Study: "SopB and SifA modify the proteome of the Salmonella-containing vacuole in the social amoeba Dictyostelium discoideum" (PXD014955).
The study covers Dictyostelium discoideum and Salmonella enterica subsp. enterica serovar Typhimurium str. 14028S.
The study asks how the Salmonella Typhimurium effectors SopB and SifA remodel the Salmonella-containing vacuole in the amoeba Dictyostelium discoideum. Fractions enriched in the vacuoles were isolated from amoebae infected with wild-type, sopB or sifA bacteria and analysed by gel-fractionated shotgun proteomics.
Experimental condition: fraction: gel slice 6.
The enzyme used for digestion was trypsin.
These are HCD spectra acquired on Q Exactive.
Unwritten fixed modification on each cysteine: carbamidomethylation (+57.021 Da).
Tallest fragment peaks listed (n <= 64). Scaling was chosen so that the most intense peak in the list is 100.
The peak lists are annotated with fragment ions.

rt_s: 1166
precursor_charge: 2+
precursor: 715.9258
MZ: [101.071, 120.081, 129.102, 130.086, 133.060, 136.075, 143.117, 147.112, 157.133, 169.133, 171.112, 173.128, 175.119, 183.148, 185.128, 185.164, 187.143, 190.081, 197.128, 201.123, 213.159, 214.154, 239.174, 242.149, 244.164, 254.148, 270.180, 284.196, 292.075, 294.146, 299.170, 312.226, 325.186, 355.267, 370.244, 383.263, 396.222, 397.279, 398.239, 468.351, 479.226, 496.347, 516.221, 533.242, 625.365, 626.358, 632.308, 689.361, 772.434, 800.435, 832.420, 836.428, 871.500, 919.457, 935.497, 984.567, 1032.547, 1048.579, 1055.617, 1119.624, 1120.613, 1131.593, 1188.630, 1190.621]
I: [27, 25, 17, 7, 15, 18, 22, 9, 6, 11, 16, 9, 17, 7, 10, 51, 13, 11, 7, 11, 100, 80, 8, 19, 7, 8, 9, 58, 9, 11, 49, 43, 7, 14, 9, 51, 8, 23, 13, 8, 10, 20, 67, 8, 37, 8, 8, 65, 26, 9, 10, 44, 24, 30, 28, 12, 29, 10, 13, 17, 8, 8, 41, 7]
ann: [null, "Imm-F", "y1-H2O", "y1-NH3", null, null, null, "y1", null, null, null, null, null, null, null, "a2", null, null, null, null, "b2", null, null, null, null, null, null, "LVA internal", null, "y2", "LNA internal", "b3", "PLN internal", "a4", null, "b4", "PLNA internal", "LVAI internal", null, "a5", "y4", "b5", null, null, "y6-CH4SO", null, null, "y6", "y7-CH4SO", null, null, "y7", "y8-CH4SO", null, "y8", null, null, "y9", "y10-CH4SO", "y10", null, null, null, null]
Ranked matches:
* VLVAIVFPLNAM[Oxidation]K	confident
Elemental formula: C68H115N15O16S | Precursor mass error: +0.2 ppm | Bond coverage: 9 of 12 | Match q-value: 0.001 | Stretches of unproven order: V1-L2, P8-L9, N10-A11